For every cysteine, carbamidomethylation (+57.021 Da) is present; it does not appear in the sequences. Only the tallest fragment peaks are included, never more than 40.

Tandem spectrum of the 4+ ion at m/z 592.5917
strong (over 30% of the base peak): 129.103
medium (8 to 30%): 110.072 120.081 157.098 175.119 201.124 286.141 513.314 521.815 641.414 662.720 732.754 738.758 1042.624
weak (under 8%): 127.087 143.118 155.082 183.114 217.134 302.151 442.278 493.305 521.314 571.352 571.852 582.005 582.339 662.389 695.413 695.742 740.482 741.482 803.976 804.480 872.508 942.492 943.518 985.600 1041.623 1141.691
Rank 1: GVEVGLAHGFFLVGPFVKAGPLR
Match probability: 0.90
Mods: none
Calculated monoisotopic mass: 2366.3263 Da
Error: +4.8 ppm
Matched intensity: 59%
Source protein: Photosystem I reaction center subunit XI, chloroplastic (PSAL, Q9SUI4)
Species: Arabidopsis thaliana
Marked peaks: imm H at 110.072, imm F at 120.081, internal-GP-CO at 127.087, a2 at 129.103, internal-GP at 155.082, b2 at 157.098, y1 at 175.119, b3 at 286.141, internal-GPF at 302.151, y4 at 442.278, y5 at 513.314, y10²⁺ at 521.314, y6 at 641.414, y7 at 740.482, y10 at 1041.623

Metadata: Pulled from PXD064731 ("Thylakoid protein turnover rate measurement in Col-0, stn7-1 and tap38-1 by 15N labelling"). The sample under study is from Arabidopsis thaliana. Sample details: strain: Col-0; genotype: wild type; treatment: 15N metabolic labelling. The protease used was trypsin. Peptides were fragmented with HCD and the spectra were recorded on Orbitrap Exploris 240.